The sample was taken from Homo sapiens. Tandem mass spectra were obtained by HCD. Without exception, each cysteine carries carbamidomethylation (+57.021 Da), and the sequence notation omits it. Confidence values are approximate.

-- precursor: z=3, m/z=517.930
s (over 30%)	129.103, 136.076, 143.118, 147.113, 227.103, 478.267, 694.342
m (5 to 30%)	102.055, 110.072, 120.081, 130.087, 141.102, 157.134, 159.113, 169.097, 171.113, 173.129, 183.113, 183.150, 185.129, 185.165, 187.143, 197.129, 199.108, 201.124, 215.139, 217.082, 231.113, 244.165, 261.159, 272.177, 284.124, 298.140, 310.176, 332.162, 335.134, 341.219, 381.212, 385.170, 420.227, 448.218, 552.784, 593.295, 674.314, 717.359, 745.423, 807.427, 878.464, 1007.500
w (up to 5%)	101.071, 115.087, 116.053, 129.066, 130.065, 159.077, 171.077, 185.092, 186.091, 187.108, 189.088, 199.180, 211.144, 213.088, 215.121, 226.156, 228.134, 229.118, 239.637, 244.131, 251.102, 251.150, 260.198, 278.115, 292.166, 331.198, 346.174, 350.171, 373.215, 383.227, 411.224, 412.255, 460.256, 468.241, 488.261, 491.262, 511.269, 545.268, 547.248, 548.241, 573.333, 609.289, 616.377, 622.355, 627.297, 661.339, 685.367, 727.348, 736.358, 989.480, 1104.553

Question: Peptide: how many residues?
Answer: It has 15 residues.

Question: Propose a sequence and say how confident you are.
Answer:
1) GLGGYPEAITDPAYK, probability 99%

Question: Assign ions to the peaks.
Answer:
ion	m/z
y1	147.113
y2	310.176
y3	381.212
y4	478.267
y4++	239.637
y5	593.295
y6	694.342
y7	807.427
y8	878.464
y9	1007.500
y10	1104.553
y10++	552.784
b2	171.113
b3	228.134
b5	448.218
b6	545.268
b7	674.314
y1-H2O	129.103
y1-NH3	130.087
y2-H2O	292.166
y4-H2O	460.256
b8-H2O	727.348
a2	143.118
a5	420.227
int PA-CO	141.102
int AI-CO	157.134
int PA	169.097
int DP-CO	185.092
int AI	185.129
int IT-CO	187.143
int TD-CO	189.088
int IT-H2O	197.129
int PE-CO	199.108
int DP	213.088
int IT	215.139
int TD	217.082
int PE	227.103
int GGY	278.115
int DPA	284.124
int PEA	298.140
int PAY	332.162
int TDPA	385.170
int PEAI	411.224
int PEAITD	627.297
imm. E	102.055
imm. Y	136.076